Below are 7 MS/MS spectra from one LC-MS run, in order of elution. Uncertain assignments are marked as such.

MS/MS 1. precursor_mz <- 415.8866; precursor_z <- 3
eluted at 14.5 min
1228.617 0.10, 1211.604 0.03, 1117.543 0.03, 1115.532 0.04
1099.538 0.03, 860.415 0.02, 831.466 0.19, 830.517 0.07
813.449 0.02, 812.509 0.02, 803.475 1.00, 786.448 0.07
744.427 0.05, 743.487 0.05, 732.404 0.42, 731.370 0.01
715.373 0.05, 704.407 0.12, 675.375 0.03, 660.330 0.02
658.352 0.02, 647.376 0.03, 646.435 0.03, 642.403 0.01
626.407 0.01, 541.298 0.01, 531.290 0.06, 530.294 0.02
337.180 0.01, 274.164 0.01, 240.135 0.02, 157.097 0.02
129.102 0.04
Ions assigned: y4 at 531.290, y5 +E at 660.330, y6 +A at 731.370, y7 +E at 860.415, y9 +EK at 1117.543, b6 at 715.373, y9-H2O at 1099.538, b2-H2O at 240.135
Assignment: KEKEAENERL, probability 0.90
Precursor mass error: +1.5 ppm; Protein: Plectin (PLEC, Q15149)

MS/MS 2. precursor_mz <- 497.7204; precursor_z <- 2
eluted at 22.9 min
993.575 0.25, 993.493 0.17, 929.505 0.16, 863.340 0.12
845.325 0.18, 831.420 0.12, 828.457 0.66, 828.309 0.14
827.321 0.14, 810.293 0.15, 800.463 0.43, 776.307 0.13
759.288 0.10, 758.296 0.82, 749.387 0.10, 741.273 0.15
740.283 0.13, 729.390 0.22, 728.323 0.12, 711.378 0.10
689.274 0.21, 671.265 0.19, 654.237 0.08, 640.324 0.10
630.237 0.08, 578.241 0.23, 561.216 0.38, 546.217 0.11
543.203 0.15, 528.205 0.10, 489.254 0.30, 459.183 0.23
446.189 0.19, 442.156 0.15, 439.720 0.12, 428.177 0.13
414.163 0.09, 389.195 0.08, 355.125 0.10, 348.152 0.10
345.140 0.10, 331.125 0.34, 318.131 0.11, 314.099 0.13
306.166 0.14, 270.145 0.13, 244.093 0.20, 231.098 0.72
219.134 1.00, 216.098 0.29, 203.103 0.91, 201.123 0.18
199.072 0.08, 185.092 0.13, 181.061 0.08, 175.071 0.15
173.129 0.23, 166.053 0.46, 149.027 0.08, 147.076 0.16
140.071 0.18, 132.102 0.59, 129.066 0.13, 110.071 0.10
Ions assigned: y1 +L at 132.102, y2 +S at 219.134, y3 +S at 306.166, b2 +TE at 231.098, b3 +S at 318.131, b4 +Q at 446.189, b5 +D at 561.216, b6 +Q at 689.274, b7 +S at 776.307, b8 +S at 863.340, y2-H2O at 201.123, b4-H2O at 428.177, b5-H2O at 543.203, b6-H2O at 671.265, b7-H2O at 758.296, b8-H2O at 845.325, a2 at 203.103, internal-SS-CO at 147.076, internal-SS at 175.071, internal-SQ at 216.098, internal-QD at 244.093, internal-SQD at 331.125, internal-ESQ at 345.140, internal-SQDQ at 459.183
Assignment: TESQDQSSL, probability 0.99
Precursor mass error: +1.2 ppm; Protein: Selenoprotein P (SELENOP, P49908)

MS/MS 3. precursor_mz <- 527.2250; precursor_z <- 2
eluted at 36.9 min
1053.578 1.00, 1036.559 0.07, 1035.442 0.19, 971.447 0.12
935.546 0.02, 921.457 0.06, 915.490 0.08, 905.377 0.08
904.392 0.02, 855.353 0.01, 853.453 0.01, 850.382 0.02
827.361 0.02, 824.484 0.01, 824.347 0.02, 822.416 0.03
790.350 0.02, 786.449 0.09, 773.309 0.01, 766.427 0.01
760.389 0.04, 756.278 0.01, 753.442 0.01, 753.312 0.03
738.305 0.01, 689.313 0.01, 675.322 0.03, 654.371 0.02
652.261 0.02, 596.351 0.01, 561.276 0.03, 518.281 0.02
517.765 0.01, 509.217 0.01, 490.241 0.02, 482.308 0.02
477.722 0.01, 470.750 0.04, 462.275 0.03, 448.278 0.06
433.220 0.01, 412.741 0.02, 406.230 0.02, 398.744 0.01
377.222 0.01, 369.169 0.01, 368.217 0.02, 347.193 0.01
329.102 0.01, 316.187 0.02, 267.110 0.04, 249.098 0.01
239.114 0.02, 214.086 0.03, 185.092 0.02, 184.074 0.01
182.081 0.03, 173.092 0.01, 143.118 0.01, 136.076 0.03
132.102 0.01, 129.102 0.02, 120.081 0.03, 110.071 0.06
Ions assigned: b3 +REF at 433.220, b4 +G at 490.241, b5 +A at 561.276, b6 +N at 675.322, b7 +D at 790.350, b8 +N at 904.392, imm F at 120.081
Assignment: REFGANDNM, probability 0.90
Precursor mass error: +0.9 ppm; Protein: Polymeric immunoglobulin receptor (PIGR, P01833)

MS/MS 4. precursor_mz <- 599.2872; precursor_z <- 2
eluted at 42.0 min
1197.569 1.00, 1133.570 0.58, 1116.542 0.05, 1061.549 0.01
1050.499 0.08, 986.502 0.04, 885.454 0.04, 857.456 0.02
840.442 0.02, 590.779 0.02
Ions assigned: b7 at 885.454, a7 at 857.456, p-NH3 2+ at 590.779, p at 1197.569
Assignment: RETNIRDM[Oxidation]F, probability 0.60; something else, probability 0.40

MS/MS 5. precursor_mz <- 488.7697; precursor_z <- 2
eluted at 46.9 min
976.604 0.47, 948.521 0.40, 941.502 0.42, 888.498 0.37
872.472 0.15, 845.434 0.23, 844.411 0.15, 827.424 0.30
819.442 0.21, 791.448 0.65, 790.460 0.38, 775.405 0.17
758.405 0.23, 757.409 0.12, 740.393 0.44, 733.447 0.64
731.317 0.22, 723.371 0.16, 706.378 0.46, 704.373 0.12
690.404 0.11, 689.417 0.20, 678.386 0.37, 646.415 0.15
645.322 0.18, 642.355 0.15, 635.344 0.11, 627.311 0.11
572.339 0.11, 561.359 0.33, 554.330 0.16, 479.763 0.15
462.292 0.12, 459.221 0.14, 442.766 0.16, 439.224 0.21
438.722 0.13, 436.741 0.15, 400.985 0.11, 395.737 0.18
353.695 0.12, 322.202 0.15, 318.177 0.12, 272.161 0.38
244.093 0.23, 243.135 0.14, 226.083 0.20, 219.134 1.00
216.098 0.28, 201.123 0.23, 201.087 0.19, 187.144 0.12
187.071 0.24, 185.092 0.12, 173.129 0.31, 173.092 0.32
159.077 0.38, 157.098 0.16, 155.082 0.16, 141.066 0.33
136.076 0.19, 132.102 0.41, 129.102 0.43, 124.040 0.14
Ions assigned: y1 +L at 132.102, y2 +S at 219.134, y5 +KTI at 561.359, y6 +Q at 689.417, y7 +T at 790.460, y7 2+ at 395.737, b2 +GE at 187.071, b6 at 645.322, b7 +I at 758.405, b8 +S at 845.434, y2-H2O at 201.123, b6-H2O at 627.311, b7-H2O at 740.393, b8-H2O at 827.424, a2 at 159.077, p-H2O 2+ at 479.763
Assignment: GETQKTISL, probability 0.99
Precursor mass error: +1.2 ppm; Protein: Activating signal cointegrator 1 complex subunit 3 (ASCC3, Q8N3C0)

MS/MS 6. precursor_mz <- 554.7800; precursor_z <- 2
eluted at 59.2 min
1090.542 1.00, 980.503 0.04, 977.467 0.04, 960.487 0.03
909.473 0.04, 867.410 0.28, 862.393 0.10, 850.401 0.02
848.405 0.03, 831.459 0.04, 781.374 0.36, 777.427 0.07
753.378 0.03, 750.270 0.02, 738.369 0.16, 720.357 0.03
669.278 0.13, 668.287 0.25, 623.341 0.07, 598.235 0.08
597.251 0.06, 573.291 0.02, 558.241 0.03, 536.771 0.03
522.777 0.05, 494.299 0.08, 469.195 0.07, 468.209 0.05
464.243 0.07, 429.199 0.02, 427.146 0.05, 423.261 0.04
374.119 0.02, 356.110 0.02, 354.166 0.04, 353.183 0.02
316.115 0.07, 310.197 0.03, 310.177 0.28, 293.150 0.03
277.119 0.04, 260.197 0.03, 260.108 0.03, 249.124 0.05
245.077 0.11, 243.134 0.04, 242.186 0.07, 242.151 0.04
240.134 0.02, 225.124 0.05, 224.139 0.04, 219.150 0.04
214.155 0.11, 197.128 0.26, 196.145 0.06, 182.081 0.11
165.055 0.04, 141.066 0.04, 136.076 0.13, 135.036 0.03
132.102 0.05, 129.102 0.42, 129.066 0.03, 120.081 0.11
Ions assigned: y1 +Y at 182.081, y2 +K at 310.177, y3 +L at 423.261, y4 +A at 494.299, y5 +E at 623.341, y6 +D at 738.369, y7 +E at 867.410, y8 +L at 980.503, b2 +QL at 242.151, b8 2+ at 464.243, y2-NH3 at 293.150, y6-H2O at 720.357, b2-H2O at 224.139, b2-NH3 at 225.124, b3-H2O at 353.183, b3-NH3 at 354.166, b4-H2O at 468.209, b4-NH3 at 469.195, b5-H2O at 597.251, b5-NH3 at 598.235, b6-H2O at 668.287, b6-NH3 at 669.278, b7-H2O at 781.374, b8-H2O at 909.473, a2 at 214.155, internal-LK at 242.186, internal-LE at 243.134, internal-ED at 245.077, internal-DEA at 316.115, internal-EDE-H2O at 356.110, internal-EDE at 374.119, internal-DEAL at 429.199, imm Y at 136.076
Assignment: QLEDEALKY, probability 0.99
Precursor mass error: +0.6 ppm; Protein: F-box/LRR-repeat protein 20 (FBXL20, Q96IG2)

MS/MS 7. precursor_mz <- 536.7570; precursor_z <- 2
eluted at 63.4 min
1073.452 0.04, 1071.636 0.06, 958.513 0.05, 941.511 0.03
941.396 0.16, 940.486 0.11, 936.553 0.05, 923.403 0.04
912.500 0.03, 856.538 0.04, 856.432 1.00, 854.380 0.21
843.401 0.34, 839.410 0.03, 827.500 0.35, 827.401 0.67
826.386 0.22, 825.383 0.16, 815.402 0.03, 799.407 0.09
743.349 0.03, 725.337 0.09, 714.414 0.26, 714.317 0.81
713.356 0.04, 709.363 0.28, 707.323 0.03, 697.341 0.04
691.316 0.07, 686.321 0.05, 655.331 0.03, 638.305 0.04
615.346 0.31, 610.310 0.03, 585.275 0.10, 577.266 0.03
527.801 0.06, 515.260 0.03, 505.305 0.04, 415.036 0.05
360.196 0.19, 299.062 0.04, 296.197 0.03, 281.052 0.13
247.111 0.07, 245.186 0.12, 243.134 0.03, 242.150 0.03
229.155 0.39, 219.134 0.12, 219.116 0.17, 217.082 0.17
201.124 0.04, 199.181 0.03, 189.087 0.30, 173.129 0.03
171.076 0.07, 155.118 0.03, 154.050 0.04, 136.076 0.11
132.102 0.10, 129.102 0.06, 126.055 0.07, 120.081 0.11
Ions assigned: y1 +L at 132.102, y2 +S at 219.134, y6 at 709.363, y7 +F at 856.432, b2 +SE at 217.082, b6 at 691.316, b7 +Y at 854.380, y2-H2O at 201.124, y7-NH3 at 839.410, b8-H2O at 923.403, a2 at 189.087, a7 at 826.386, imm F at 120.081, imm Y at 136.076
Assignment: SEFGRNYSL, probability 0.99
Precursor mass error: +0.9 ppm; Protein: E3 SUMO-protein ligase PIAS3 (PIAS3, Q9Y6X2)

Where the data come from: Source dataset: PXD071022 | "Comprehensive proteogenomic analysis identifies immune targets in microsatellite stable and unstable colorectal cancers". Taxon: Homo sapiens. Sample details: material: primary tumor tissue (colon); clinical group: colorectal adenocarcinoma; extract: HLA class I peptides (W6/32 immunoprecipitation). The peptides under study were measured in the absence of a protease digestion step. The measurements were made on Orbitrap Ascend.